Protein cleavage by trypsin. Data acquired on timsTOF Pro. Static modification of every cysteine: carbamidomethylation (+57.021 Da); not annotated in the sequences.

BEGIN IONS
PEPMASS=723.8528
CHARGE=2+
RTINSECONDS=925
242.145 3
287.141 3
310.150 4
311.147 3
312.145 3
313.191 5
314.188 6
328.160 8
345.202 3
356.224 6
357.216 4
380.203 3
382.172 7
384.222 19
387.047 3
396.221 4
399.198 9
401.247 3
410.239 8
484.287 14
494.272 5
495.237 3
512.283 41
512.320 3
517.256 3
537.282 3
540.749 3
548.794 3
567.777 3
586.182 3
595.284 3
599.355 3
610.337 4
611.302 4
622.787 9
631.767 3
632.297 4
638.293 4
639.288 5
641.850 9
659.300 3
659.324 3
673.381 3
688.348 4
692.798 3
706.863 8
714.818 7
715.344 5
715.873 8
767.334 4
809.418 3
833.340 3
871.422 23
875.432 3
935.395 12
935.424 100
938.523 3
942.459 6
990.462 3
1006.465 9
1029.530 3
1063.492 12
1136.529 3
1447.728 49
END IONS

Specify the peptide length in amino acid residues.
Peptide length = 15 residues.

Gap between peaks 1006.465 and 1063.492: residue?
The residue matching the gap of 57.027 is glycine (G), residue mass 57.021.

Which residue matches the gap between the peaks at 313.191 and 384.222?
Observed difference: 71.031. Matching residue: alanine (A). Residue mass: 71.037.

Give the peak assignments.
638.293 y6; 767.334 y7; 935.424 y9; 1006.465 y10; 1063.492 y11; 688.348 y14++; 313.191 b3; 384.222 b4; 512.283 b6; 809.418 b9; 871.422 y9-CH4SO; 942.459 y10-CH4SO; 622.787 y13-H2O++; 494.272 b6-H2O; 484.287 a6; 715.344 precursor-NH3++; 328.160 int. QAGA

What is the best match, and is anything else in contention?
ALQAGAPAEGSAM(ox)TR
Est. probability: 0.99

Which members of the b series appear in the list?
b3, b4, b6 and b9.

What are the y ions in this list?
y6, y7, y9, y10, y11 and y14.

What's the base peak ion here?
The peak at m/z 935.424 is assigned to y9, which represents the last 9 residues (PAEGSAMTR), charge 1+.

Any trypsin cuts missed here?
Missed sites: 0.